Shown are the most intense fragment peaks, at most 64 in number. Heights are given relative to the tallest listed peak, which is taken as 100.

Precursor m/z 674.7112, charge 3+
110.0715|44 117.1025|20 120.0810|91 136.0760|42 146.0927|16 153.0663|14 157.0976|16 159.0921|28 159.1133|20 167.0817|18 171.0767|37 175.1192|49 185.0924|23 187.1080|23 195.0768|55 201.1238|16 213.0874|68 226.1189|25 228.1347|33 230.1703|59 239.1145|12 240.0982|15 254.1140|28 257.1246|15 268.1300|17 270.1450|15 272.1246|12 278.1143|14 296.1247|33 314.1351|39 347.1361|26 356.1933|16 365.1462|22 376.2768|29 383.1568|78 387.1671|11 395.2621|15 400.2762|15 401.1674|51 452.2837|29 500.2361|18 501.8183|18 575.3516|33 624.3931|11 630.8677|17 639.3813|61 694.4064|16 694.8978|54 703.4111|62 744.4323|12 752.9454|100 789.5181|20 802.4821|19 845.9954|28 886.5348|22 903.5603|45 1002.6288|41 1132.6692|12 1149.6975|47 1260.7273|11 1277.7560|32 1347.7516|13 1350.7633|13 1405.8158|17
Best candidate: (ac)-STTSVVQQFVNGLK(tmt)SR
Reliability: 0.99
Mods: acetylation on the N-terminus and a TMT 6/10/11-plex tag on K14
Elemental formula: C85[13C]4H149N24[15N]O28
Theoretical neutral mass: 2021.1108 Da
Precursor error: +0.5 ppm
Explained intensity: 62%
Cleavages seen: 10 of 15
Precursor neutral mass: 2021.112 Da
Residues the ladder does not order: S1-T3, G12-S15
Explained peaks: Imm-F (120.0810), SV-CO internal (159.1133), y1 (175.1192), SV internal (187.1080), b2-H2O (213.0874), VQ internal (228.1347), whole tag (230.1703), QQ internal (257.1246), b3-H2O (314.1351), VQQ internal (356.1933), y5++ (395.2621), b4-H2O (401.1674), y6++ (452.2837), b5-H2O (500.2361), y7++ (501.8183), y8++ (575.3516), y9-NH3++ (630.8677), y9++ (639.3813), y10-H2O++ (694.4064), y10-NH3++ (694.8978), y10++ (703.4111), y11-NH3++ (744.4323), y11++ (752.9454), y5 (789.5181), y12++ (802.4821), y13++ (845.9954), y6-NH3 (886.5348), y6 (903.5603), y7 (1002.6288), y8-NH3 (1132.6692), y8 (1149.6975), y9-NH3 (1260.7273), y9 (1277.7560), y10 (1405.8158)

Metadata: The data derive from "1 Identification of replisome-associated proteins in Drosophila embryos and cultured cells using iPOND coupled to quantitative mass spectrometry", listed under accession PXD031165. Sample from Drosophila melanogaster. Recorded for this sample: extract: iPOND streptavidin pull-down of EdU-labelled nascent chromatin; multiplexed conditions: EdU pulse and thymidine chase replicates. Digestion protease: trypsin. Fragmentation = HCD.